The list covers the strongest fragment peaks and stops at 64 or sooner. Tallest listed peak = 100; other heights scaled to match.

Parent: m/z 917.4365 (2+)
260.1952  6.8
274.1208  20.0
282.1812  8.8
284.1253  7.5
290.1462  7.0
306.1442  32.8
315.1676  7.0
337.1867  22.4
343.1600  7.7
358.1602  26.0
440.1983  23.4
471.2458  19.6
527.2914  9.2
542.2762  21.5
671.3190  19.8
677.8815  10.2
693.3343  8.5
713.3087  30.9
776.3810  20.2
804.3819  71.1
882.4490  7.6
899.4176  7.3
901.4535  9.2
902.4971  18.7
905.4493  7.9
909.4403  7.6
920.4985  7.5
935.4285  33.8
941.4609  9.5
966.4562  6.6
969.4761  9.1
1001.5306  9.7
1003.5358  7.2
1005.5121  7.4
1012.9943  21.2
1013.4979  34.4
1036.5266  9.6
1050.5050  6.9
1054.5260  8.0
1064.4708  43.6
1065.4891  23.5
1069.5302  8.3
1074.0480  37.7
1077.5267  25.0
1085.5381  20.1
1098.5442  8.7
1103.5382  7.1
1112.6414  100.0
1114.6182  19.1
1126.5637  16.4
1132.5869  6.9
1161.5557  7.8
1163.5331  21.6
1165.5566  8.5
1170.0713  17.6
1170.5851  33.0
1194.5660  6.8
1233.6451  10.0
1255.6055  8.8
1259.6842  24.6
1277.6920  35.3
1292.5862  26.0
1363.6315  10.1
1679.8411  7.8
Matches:
1. DIELAEVEMPGLMAC(cam)R (fairly confident, 90%)
Modifications: carbamidomethylation on C15
Calculated mass: 1832.8471 Da
Precursor mass error: +6.2 ppm
Backbone bonds with an ion: 7 of 15
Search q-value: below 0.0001
Source protein: Adenosylhomocysteinase (PHATRDRAFT_18319, B7FT14)
Organism: Phaeodactylum tricornutum
Stretches of unproven order: D1-E3, P10-R16
Ion assignments: 804.3819 (y7), 935.4285 (y8), 1064.4708 (y9), 1163.5331 (y10), 1292.5862 (y11), 1363.6315 (y12), 358.1602 (b3), 471.2458 (b4), 542.2762 (b5), 671.3190 (b6)

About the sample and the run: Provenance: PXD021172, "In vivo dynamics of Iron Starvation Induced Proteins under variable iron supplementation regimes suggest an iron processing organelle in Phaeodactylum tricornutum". Source species: Phaeodactylum tricornutum. Sample details: material: cells. Digestion was done with trypsin. Acquisition instrument: Q Exactive Plus.